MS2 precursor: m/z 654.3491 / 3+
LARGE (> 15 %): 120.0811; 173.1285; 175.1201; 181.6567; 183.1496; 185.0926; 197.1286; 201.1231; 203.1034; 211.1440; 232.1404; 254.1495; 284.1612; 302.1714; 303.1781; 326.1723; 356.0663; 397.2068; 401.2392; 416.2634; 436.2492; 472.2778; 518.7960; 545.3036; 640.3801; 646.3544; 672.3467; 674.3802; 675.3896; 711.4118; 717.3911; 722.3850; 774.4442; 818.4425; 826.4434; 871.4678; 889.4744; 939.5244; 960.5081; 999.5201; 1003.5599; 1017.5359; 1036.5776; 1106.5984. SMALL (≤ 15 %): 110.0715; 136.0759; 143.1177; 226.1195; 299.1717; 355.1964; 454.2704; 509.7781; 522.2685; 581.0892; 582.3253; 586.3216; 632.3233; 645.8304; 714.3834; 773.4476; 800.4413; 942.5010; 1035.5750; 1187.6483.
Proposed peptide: TTVVAGASSGIGAATATELAGR
Chance of being right: 99%
Mods: none
Elemental formula: C81H141N25O31
Calculated mass: 1960.0225 Da
Intensity explained: 55%
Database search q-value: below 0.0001
Taxon: Mycobacterium tuberculosis
Measured neutral mass: 1960.025 Da
Annotation: {"818.4425": "y8", "646.3544": "y6", "1017.5359": "y11", "717.3911": "y7", "284.1612": "b3-H2O", "889.4744": "y9", "999.5201": "y11-H2O", "173.1285": "int(TV-CO)", "185.0926": "b2-H2O", "416.2634": "y4", "545.3036": "y5", "201.1231": "int(TV)", "960.5081": "y10", "303.1781": "y3", "232.1404": "y2", "302.1714": "b3", "203.1034": "b2", "401.2392": "b4", "175.1201": "y1", "871.4678": "y9-H2O", "672.3467": "y15-H2O(2+)", "472.2778": "b5", "942.5010": "y10-H2O", "1187.6483": "y13", "454.2704": "b5-H2O", "582.3253": "b7-H2O", "299.1717": "int(VAGA)"}

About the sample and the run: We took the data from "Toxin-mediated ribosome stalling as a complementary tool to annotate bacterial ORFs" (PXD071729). Source species: Mycobacterium tuberculosis H37Rv. Digestion of the proteins employed trypsin. Run on Orbitrap Eclipse.